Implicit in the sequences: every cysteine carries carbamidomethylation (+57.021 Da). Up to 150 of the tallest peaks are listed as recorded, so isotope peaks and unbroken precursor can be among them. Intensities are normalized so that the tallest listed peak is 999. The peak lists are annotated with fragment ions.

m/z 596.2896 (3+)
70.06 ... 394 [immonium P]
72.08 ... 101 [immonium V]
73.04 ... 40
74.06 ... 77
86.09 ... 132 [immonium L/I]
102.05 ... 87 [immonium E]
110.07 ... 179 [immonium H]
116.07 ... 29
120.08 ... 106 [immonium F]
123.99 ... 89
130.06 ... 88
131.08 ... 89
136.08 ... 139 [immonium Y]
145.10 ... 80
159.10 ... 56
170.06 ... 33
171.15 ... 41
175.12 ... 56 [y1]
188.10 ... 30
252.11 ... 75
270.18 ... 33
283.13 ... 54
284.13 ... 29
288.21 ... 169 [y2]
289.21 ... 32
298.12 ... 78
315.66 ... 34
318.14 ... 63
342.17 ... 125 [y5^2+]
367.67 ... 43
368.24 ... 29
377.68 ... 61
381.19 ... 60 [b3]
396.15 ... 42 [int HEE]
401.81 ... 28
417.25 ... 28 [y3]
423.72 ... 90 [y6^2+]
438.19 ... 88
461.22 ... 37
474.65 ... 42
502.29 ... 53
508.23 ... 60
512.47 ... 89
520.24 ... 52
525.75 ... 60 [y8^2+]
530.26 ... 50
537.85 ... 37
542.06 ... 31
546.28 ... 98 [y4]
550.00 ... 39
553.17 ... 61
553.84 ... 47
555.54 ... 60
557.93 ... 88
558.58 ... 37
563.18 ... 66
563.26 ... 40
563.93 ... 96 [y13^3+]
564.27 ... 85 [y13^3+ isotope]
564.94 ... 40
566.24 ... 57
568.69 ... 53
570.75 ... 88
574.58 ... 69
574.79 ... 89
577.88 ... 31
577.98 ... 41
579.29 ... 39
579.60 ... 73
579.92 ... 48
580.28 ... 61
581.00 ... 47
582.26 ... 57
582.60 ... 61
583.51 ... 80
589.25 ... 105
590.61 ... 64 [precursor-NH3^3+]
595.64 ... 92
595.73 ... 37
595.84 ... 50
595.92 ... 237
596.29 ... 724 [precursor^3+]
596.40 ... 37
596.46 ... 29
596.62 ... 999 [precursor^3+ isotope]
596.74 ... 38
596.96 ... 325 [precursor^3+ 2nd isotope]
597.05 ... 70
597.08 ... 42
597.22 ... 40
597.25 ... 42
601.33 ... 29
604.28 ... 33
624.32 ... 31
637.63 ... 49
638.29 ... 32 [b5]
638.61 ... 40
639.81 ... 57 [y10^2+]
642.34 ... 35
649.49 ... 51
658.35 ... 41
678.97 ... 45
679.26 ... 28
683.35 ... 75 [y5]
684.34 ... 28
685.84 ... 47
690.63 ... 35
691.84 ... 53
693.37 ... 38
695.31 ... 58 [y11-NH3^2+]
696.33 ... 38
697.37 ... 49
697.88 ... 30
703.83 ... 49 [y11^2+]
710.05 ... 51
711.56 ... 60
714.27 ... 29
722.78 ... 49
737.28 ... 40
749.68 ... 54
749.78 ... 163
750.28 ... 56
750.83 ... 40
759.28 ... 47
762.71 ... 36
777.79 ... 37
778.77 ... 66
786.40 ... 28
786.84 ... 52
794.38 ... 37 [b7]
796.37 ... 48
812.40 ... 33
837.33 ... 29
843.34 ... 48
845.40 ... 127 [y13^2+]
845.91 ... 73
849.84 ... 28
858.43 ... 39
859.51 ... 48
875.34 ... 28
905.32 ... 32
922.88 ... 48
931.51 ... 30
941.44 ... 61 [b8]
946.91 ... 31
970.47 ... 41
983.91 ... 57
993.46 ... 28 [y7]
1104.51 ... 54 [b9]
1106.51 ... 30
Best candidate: PPWQEVGFYHEELR
Confidence: 99%
Calculated mass: 1785.8475 Da | Bonds covered: 12 of 13 | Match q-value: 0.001 | Specificity: one end was not made by the enzyme | Residues whose order the peaks leave open: P2-W3

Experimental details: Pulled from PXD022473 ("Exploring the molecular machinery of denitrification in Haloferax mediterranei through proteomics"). The sample is from Haloferax mediterranei ATCC 33500. Recorded for this sample: strain: R-4 (ATCC 33500); material: membrane fraction (detergent micelles); genotype: wild type; treatment: anaerobic with 50 mM nitrate (denitrifying); time: 6 days anaerobic incubation; medium: 20% salt water with 0.5% yeast extract; extract: Triton X-100 solubilised membrane proteins; method: reversed-phase peptide LC, positive ESI QTOF, Auto MS/MS. Digestion protease: trypsin. The fragmentation method was CID.